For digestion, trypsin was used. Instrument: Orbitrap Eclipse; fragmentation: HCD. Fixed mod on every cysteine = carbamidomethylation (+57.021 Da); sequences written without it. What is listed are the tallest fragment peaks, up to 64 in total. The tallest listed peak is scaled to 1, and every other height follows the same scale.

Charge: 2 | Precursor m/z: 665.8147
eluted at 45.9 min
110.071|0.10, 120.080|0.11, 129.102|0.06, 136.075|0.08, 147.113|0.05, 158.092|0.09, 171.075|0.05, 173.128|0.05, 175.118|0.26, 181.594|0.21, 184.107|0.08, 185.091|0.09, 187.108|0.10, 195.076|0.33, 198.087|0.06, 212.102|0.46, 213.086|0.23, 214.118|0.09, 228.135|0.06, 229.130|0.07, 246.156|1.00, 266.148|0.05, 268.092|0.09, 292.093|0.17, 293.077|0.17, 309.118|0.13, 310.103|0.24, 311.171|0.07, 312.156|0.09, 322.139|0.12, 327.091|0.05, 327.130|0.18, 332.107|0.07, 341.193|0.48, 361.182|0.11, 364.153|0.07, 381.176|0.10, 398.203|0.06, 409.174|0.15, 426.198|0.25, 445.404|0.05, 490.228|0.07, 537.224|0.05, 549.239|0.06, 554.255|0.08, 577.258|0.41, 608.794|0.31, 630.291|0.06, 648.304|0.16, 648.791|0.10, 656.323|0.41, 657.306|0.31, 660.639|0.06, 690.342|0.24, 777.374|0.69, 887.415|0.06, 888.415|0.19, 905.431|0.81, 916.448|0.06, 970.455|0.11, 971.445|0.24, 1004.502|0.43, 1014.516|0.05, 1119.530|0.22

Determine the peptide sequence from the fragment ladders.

Converting the precursor at m/z 665.8147 (2+) to neutral mass gives 1329.615 Da.

y series, read from the C-terminus, starting from water plus a proton (19.018):
y1 175.118: +156.100 = R
y2 246.156: +71.038 = A
y3 361.182: +115.026 = D
y4 490.228: +129.046 = E
y5 577.258: +87.030 = S
y6 690.342: +113.084 = L/I
y7 777.374: +87.032 = S
y8 905.431: +128.057 = Q
y9 1004.502: +99.071 = V
y10 1119.530: +115.028 = D
Gap between the last y ion and the whole peptide (MH+): 211.09 = a gap that could be N + P

With a proton (1.007) as the starting point, the b ladder from the N-terminus reads:
b2 212.102: +211.095 = a gap that could be N + P
b3 327.130: +115.028 = D
b4 426.198: +99.068 = V
b5 554.255: +128.057 = Q
b? 970.455: +416.200 = a stretch of undetermined residues
From: last b ion; to: whole peptide (MH+ - H2O); difference: 342.16 = a stretch of undetermined residues

So far the sequence reads (211.095 Da)DVQSLSEDAR, with masses in place of the unread parts. Leu and Ile weigh the same, so both are written L.

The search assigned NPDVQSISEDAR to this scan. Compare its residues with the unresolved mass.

NP accounts for the 211.095 gap (calc. 211.096).
The peptide's calculated mass is 1329.616 Da.

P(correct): 0.99
Marked peaks:
  158.092 y1-NH3
  175.118 y1
  184.107 a2
  185.091 internal PD-CO
  195.076 b2-NH3
  212.102 b2
  213.086 internal PD
  228.135 internal VQ
  229.130 y2-NH3
  246.156 y2
  309.118 b3-H2O
  310.103 b3-NH3
  312.156 internal PDV
  327.130 b3
  332.107 internal SED
  361.182 y3
  398.203 a4
  409.174 b4-NH3
  426.198 b4
  490.228 y4
  537.224 b5-NH3
  554.255 b5
  577.258 y5
  608.794 y11++
  657.306 parent-NH3++
  690.342 y6
  777.374 y7
  887.415 y8-H2O
  888.415 y8-NH3
  905.431 y8
  970.455 b9
  1004.502 y9
  1119.530 y10